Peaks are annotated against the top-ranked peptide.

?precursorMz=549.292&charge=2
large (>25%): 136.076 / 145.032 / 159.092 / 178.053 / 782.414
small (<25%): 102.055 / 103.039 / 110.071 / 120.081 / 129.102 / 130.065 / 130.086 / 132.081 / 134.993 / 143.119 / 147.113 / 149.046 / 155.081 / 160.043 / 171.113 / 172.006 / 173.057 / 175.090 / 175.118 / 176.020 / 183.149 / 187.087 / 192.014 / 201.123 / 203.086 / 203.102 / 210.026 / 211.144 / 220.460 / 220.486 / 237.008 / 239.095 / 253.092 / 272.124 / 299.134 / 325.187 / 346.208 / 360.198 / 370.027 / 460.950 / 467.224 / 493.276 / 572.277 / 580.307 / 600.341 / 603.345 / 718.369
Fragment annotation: 175.118 = y1 +R, 360.198 = y3 +GQ, 572.277 = y5 +PD, 782.414 = y7 +PL, 203.086 = b2 +MA, 175.090 = a2
Likeliest peptide: MAIPLPDGQR
Conf.: probable
Modifications: none | Calculated monoisotopic mass: 1096.5699 Da | Matched intensity: 14% | Bonds covered: 5 of 9 | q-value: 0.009 | Observed mass: 1096.569 Da

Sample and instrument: Cleavage enzyme: trypsin. Instrument of acquisition: Orbitrap Fusion. Peaks come from MaxQuant's processed lists, in which most multiply charged fragments are given as 1+.